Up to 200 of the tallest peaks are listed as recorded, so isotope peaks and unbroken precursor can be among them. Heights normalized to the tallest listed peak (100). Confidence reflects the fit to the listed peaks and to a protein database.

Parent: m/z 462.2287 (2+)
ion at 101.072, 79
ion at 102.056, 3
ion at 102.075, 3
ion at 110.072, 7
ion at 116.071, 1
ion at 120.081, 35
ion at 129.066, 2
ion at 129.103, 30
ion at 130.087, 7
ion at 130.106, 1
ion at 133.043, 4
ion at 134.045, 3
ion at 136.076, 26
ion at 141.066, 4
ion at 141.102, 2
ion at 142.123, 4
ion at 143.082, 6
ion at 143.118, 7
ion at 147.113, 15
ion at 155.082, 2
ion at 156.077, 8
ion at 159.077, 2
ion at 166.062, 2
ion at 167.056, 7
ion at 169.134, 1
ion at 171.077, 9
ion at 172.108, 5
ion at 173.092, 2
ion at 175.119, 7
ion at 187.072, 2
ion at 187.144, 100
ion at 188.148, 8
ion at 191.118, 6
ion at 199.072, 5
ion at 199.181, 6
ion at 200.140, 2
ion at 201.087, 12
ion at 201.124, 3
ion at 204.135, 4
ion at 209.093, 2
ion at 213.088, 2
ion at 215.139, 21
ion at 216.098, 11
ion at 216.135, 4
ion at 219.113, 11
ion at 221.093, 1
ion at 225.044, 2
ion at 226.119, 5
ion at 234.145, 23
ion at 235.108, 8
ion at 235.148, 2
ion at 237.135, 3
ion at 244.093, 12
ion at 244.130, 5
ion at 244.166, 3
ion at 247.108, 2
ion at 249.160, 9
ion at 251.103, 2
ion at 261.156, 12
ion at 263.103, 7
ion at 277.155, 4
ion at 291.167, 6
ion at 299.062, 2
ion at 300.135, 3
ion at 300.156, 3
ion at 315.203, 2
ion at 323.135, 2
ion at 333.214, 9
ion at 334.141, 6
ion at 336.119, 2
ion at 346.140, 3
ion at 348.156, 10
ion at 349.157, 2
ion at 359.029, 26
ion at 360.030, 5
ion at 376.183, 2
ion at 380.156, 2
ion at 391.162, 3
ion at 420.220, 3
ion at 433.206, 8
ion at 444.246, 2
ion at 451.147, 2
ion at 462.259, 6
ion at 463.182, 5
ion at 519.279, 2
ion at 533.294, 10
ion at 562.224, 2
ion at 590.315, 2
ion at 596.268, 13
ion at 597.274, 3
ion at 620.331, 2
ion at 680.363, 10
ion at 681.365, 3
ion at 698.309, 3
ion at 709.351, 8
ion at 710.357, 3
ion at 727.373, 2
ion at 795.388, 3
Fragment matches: 101.072 a1+, 102.056 imm. E, 102.075 a1+ 13C, 120.081 imm. F, 129.066 b1+, 129.103 y1-H2O+, 130.087 y1-NH3+, 130.106 y1-H2O+ 13C, 147.113 y1+, 216.098 a2+, 216.135 y2-H2O+, 234.145 y2+, 235.148 y2+ 13C, 244.093 b2+, 300.156 int AEV, 315.203 y3-H2O+, 333.214 y3+, 334.141 int DFA, 348.156 int FAE, 349.157 int FAE 13C, 391.162 b3+, 444.246 y4-H2O+, 463.182 int DFAE, 533.294 y5+, 680.363 y6+, 681.365 y6+ 13C, 795.388 y7+
Sequence: [+57.0215]-ADFAEVSK
Certainty: highly likely
Chemical formula: C40H62N10O15
Monoisotopic mass: 922.4396 Da
Error: +3.5 ppm
Share of listed intensity explained: 39%
Bond coverage: 6 of 7
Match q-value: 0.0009
Neutral mass: 922.443 Da
Residues the ladder does not order: A4-E5

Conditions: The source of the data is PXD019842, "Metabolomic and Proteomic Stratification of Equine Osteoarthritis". Sample from Equus caballus. Recorded for this sample: material: synovial fluid; extract: native (no depletion). Proteolysis: trypsin. Tandem mass spectra were obtained on Q Exactive.